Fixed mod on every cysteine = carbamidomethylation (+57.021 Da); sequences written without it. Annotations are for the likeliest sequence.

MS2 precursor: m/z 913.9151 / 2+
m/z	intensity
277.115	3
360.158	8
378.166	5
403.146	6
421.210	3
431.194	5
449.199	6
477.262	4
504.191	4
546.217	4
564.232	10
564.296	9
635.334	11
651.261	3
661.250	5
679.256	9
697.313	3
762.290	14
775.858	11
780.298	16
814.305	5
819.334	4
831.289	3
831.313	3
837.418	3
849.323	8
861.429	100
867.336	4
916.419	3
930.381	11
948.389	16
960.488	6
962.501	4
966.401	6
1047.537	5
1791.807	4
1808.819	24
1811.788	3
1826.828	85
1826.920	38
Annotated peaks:
m/z 477.262: y5+
m/z 564.296: y6+ +S
m/z 635.334: y7+ +A
m/z 861.429: y9+ +PE
m/z 960.488: y10+ +V
m/z 1047.537: y11+ +S
m/z 775.858: y16++
m/z 277.115: b2+ +EF
m/z 378.166: b3+ +T
m/z 449.199: b4+ +A
m/z 564.232: b5+ +D
m/z 679.256: b6+ +D
m/z 780.298: b7+ +T
m/z 867.336: b8+ +S
m/z 966.401: b9+ +V
m/z 360.158: b3-H2O+
m/z 431.194: b4-H2O+
m/z 546.217: b5-H2O+
m/z 661.250: b6-H2O+
m/z 762.290: b7-H2O+
m/z 849.323: b8-H2O+
m/z 948.389: b9-H2O+
m/z 421.210: a4+
m/z 651.261: a6+
m/z 1826.828: parent+
m/z 403.146: TADD internal
Suggested sequence: EFTADDTSVPEASSGSVK - very high
Matched intensity: 76%
Source protein: Sulfatase (Amuc_1118, B2UR59)
Residues: 245-262
Protein's organism: Akkermansia muciniphila
Neutral mass: 1825.816 Da

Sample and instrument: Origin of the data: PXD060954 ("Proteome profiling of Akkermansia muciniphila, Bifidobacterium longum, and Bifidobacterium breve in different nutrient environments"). Biological source: Akkermansia muciniphila ATCC BAA-835. The sample: strain: ATCC BAA-835; treatment: monoculture; medium: BHI base medium; material: cell pellet; time: 24 h. Proteolytic enzyme: trypsin. Mass spectrometer: timsTOF Pro.